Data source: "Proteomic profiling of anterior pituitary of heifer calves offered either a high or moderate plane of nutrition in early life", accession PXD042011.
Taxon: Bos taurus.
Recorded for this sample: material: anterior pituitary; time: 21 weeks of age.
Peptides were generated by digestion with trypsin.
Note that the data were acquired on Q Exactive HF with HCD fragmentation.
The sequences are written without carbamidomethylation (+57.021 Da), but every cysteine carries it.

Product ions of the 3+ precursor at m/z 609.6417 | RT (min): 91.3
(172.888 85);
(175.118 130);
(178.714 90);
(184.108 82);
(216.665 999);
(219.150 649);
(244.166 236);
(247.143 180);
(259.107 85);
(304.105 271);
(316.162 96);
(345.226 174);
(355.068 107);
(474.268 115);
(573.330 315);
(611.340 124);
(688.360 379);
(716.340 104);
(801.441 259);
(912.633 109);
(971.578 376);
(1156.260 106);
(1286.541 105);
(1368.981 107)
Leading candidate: QVVSGMNYFLDVELGR
Match probability: 90%
Other contenders: n/a
Mods: none; Theoretical neutral mass: 1825.9033 Da; Mass error: +0.0 ppm; Matched intensity: 28%; Organism: Bos taurus; Precursor neutral mass: 1825.903 Da
Fragment annotation:
m/z 175.12: y1
m/z 345.23: y3
m/z 474.27: y4
m/z 573.33: y5
m/z 688.36: y6
m/z 716.34: b7
m/z 801.44: y7